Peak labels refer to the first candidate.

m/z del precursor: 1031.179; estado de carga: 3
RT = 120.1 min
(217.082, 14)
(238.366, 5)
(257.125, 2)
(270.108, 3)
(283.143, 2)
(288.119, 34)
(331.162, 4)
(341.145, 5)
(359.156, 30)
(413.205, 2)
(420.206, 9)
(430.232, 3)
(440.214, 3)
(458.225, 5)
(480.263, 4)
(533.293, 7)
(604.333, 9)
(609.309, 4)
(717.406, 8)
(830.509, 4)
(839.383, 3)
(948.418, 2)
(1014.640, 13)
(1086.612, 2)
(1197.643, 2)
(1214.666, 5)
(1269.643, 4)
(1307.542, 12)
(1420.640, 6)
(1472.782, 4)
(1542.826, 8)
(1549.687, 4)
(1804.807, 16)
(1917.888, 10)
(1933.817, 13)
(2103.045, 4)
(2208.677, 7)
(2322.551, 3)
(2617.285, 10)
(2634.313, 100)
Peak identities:
* 420.206 = y_4
* 533.293 = y_5
* 604.333 = y_6
* 717.406 = y_7
* 830.509 = y_8
* 1086.612 = y_10
* 1214.666 = y_11
* 2634.313 = y_23
* 217.082 = b_2
* 288.119 = b_3
* 359.156 = b_4
* 458.225 = b_5
* 1197.643 = y_11-NH3
* 2617.285 = y_23-NH3
* 270.108 = b_3-H2O
* 341.145 = b_4-H2O
* 440.214 = b_5-H2O
* 331.162 = a_4
* 430.232 = a_5
* 257.125 = QQ internal
* 480.263 = VPPW internal
Candidate peptides:
1. SEAAVPPWVESHDEETIQQQILALSADK | 90%
Molecular formula: C135H211N35O48
Share of listed intensity explained: 69%
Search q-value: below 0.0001
From protein: Synapse-associated protein 1 (Syap1, A6K2N4)
Taxon: Rattus norvegicus
Measured neutral mass: 3090.515 Da
Order taken from the database: S1-E2, P6-I17, S25-K28

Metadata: This sample is of Rattus norvegicus origin. Digestion protease: trypsin. Instrument of acquisition: Q Exactive.